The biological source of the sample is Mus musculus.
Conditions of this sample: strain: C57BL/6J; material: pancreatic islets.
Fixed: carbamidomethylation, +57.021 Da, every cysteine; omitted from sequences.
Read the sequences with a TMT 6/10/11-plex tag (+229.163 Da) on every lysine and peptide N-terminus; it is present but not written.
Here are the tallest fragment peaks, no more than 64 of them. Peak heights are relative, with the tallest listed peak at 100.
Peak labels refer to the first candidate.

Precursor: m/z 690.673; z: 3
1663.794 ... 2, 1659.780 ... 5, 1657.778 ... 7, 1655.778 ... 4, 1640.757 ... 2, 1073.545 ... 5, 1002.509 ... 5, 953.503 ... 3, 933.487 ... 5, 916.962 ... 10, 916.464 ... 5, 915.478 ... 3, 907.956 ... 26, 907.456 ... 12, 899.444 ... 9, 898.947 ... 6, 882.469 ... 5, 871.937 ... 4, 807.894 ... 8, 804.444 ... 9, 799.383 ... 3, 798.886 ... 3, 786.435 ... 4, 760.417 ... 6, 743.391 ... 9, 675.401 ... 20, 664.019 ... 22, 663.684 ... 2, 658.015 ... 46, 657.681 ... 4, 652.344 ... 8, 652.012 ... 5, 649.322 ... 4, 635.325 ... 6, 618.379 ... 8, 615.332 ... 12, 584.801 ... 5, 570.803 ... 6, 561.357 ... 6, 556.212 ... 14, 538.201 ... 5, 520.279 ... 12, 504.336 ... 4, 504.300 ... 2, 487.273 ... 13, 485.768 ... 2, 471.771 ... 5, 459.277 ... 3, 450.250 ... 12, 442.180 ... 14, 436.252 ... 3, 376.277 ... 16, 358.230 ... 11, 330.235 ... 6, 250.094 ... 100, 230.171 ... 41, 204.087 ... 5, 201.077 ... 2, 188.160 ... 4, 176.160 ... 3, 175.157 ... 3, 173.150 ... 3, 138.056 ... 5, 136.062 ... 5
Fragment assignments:
precursor-H3PO4³⁺: 658.015
whole tag: 230.171
y_5: 675.401
y_1: 376.277
b_2: 487.273
b_3: 615.332
b_5²⁺: 450.250
b_7-H3PO4²⁺: 520.279
b_1: 358.230
b_4: 743.391
y_6: 804.444
y_4: 618.379
a_1: 330.235
y_3: 561.357
b_5-NH3: 882.469
y_8-H3PO4: 1002.509
y_9-H3PO4: 1073.545
y_7-NH3: 916.464
b_8-H3PO4²⁺: 584.801
y_7: 933.487
y_6-H2O: 786.435
y_2: 504.336
b_9-H3PO4²⁺: 649.322
a_2: 459.277
b_13-H3PO4²⁺+i: 799.383
y_7-H2O: 915.478
b_6-NH3: 953.503
b_13-H3PO4²⁺: 798.886
b_6²⁺: 485.768
Hits:
1. QEQQRAS[Phospho]EEGGGQK (99%)
Share of listed intensity explained: 46%; Backbone bonds with an ion: 13 of 13; Protein match: Golgi membrane protein 1 (Golm1, Q91XA2); Residues: 313-326; Species: Mus musculus; Precursor neutral mass: 2068.997 Da